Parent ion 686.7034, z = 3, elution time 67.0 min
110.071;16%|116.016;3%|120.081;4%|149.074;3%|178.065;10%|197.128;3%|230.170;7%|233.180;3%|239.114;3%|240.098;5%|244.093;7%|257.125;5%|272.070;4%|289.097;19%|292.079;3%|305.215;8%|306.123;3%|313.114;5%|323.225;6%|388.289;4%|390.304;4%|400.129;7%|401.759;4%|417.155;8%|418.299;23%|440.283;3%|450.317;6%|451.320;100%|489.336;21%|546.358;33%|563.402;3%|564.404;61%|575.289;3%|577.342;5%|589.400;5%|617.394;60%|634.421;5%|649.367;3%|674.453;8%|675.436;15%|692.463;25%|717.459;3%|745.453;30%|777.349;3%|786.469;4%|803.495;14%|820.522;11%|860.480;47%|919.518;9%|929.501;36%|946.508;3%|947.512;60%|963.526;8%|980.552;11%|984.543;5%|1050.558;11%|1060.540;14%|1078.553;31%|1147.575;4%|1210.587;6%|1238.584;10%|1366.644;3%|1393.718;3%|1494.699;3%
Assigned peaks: {"451.320": "y1", "564.404": "y2", "617.394": "b4", "947.512": "b7", "860.480": "b6", "929.501": "b7-H2O", "546.358": "b3", "1078.553": "b8", "745.453": "b5", "692.463": "y3", "418.299": "b1", "489.336": "b2", "289.097": "int C(cam)Q", "675.436": "y3-NH3", "1060.540": "b8-H2O", "803.495": "y4-NH3", "1050.558": "a8", "980.552": "y5", "820.522": "y4", "1238.584": "b9", "919.518": "a7", "963.526": "y5-NH3", "674.453": "y3-H2O", "417.155": "int C(cam)QQ", "305.215": "tag ion", "244.093": "int QD", "1210.587": "a9", "589.400": "a4", "257.125": "int QQ", "390.304": "a1", "292.079": "int MC(cam)", "1494.699": "b11", "717.459": "a5", "1366.644": "b10"}
Peptide: (tmtpro)-LAGAQDSMC(cam)QQIK(tmtpro)
ID confidence: 0.99
Mods: a TMTpro tag on the N-terminus, carbamidomethylation on C9 and a TMTpro tag on K13 | Chemical formula: C74[13C]14H150N20[15N]4O27S2 | Mass error: -0.5 ppm | Intensity explained: 84% | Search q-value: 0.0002 | Protein's organism: Rattus norvegicus | Observed mass: 2057.088 Da

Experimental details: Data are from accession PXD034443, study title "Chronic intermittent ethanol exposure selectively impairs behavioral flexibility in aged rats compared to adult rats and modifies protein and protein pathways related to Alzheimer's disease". Derived from Rattus norvegicus. Conditions of this sample: material: hippocampus; time: young adult (8 weeks old at start); tmt mix: ethanol gavage and water gavage rats; fraction: 5. The proteins underwent trypsin digestion. Source instrument: Q Exactive HF.